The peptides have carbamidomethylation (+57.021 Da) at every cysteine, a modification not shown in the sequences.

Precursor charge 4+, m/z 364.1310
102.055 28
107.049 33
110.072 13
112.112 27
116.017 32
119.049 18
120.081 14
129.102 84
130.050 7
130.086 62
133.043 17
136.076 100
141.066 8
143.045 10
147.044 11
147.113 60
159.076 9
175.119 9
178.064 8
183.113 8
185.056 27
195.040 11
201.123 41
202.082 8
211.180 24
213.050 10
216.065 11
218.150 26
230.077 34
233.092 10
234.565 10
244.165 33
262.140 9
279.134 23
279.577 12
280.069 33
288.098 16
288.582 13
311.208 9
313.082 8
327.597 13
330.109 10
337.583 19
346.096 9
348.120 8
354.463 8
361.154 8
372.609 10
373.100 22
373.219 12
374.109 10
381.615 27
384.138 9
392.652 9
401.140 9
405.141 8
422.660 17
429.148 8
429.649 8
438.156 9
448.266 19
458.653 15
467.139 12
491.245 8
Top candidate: DNYGELADCCAK, carrying a calcium ion in place of two protons (+37.947 Da) at an undetermined site (0.90)
Protein's organism: Rattus norvegicus | Neutral mass: 1452.495 Da
Peak annotations: 136.076 -> immonium Y, 129.102 -> y1-H2O, 130.086 -> y1-NH3, 147.113 -> y1, 201.123 -> y2-NH3, 230.077 -> b2, 102.055 -> immonium E, 381.615 -> y6++, 218.150 -> y2, 373.100 -> y6-NH3++, 337.583 -> y5-NH3++, 133.043 -> immonium C(cam), 213.050 -> b2-NH3, 372.609 -> y6-H2O++, 438.156 -> y7++, 346.096 -> y5++, 429.649 -> y7-H2O++ iso1, 429.148 -> y7-H2O++, 361.154 -> y3-NH3, 202.082 -> a2

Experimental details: The sample was sourced from Rattus norvegicus. Recorded for this sample: method: nanoLC-MS/MS, data-dependent acquisition, label-free. Enzyme: trypsin.